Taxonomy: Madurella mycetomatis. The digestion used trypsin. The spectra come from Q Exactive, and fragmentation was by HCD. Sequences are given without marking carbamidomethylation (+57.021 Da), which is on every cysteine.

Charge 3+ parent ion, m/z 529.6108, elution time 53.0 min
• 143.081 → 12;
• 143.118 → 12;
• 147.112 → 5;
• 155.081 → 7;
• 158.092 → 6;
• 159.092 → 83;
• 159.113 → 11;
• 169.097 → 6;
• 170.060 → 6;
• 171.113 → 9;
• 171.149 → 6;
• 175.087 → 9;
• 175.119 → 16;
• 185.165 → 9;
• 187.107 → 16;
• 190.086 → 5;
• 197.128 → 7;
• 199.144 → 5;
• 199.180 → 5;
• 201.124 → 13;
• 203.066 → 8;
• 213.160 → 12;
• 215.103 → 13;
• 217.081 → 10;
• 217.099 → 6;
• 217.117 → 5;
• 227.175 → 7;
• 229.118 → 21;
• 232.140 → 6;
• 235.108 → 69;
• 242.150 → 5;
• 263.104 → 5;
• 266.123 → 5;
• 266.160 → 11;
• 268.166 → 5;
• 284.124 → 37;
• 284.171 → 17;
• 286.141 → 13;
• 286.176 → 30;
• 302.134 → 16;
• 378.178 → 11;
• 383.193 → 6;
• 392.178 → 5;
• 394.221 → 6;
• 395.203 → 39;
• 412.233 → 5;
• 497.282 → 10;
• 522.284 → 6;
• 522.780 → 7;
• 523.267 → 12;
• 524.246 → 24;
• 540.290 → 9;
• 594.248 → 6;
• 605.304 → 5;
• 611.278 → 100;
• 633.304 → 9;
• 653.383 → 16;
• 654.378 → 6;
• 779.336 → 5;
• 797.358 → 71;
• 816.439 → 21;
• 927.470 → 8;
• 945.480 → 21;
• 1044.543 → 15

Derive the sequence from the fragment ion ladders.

The precursor ion (m/z 529.6108, charge 3+) has a neutral mass of 1585.811 Da.

The y-ion series, read from the C-terminus, with a start of 19.018 (water plus a proton):
y1 147.112: +128.094 = K
y2 284.171: +137.059 = H
y3 412.233: +128.062 = Q
y4 540.290: +128.057 = Q
y5 653.383: +113.093 = L/I
y6 816.439: +163.056 = Y
y7 945.480: +129.041 = E
y8 1044.543: +99.063 = V
End of the y ladder to MH+: 542.27 = an open gap

b ions: N-terminus first, starting mass one proton (1.007):
b2 143.081: +142.074 = perhaps A + A
b3 242.150: +99.069 = V

Given the precursor mass, the b ion at 242.150 and the y ion at 1044.543 break bonds that are 301.13 apart: an open gap

Together the steps give (142.074 Da)V(301.13 Da)VEYLQQHK, with each open stretch written as its mass. Read L as L or I.

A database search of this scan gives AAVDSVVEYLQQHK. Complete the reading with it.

142.074 = AA (calculated 142.074)
301.13 = DSV (calculated 301.127)
Peptide mass: 1585.810 Da (calculated).

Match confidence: 0.99
Fragment matches: 143.081 is b2; 147.112 is y1; 242.150 is b3; 266.160 is y2-H2O; 284.171 is y2; 394.221 is y3-H2O; 395.203 is y3-NH3; 412.233 is y3; 522.780 is y8++; 523.267 is y4-NH3; 540.290 is y4; 653.383 is y5; 816.439 is y6; 927.470 is y7-H2O; 945.480 is y7; 1044.543 is y8